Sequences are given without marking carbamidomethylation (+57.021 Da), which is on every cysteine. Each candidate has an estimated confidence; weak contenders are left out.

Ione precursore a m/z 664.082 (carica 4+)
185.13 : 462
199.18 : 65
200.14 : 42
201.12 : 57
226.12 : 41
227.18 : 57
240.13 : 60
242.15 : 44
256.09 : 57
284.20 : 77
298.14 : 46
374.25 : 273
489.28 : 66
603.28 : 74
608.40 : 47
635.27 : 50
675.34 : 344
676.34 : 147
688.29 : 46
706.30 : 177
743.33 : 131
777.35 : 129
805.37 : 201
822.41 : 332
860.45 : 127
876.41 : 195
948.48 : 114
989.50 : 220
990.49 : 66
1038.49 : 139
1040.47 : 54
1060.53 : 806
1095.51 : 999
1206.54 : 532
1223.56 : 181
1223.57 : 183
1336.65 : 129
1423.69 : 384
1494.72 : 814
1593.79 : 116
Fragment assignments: 185.13 b2, 200.14 internal-AK, 201.12 internal-SL, 242.15 internal-LQ, 284.20 b3, 374.25 y3, 489.28 y4, 603.28 y11-H2O 2+, 675.34 y6, 822.41 y7, 860.45 b8, 989.50 b9, 1038.49 y9, 1060.53 b10, 1095.51 y10, 1206.54 y11-NH3, 1223.56 y11, 1336.65 y12, 1423.69 y13, 1494.72 y14, 1593.79 y15
Peptide: ALVAKDFDEAVASLQGSEFGEDARK 99%
PTMs: none
Elemental formula: C115H181N31O41
Calculated mass: 2652.3031 Da
Share of listed intensity explained: 77%
Bond coverage: 15 of 24
Taxon: Nitrososphaera viennensis
Neutral mass: 2652.299 Da
Residues whose order the peaks leave open: A1-L2, A4-D8, S17-E18, G20-E21, A23-K25

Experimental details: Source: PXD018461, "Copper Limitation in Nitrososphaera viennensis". Species of origin: Nitrososphaera viennensis EN76. Experimental condition: strain: EN76; material: cells; treatment: copper limitation (TETA chelator); time: 13 days; extract: TRIzol protein extract. Proteins were subjected to digestion with trypsin. MS used: Q Exactive Plus. Fragment m/z values are singly charged equivalents where a charge could be assigned, and as recorded otherwise.